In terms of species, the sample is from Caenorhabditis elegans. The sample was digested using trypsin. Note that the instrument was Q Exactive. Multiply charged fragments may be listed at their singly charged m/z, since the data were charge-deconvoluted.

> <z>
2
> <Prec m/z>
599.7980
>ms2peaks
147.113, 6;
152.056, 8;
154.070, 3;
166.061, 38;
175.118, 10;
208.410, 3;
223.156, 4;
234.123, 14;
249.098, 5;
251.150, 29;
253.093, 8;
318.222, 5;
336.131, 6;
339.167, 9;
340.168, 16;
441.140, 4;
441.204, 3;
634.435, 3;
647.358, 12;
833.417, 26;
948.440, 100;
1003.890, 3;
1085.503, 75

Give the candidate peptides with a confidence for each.
IHDADMLVER (near certain, 99%)

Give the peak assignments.
y1 (175.118) | y5 (647.358) | y7 (833.417) | y8 (948.440) | y9 (1085.503) | b2 (251.150) | a2 (223.156) | internal-HD (253.093)

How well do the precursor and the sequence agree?
By calculation the m/z is 599.7979, which means an error of +0.2 ppm.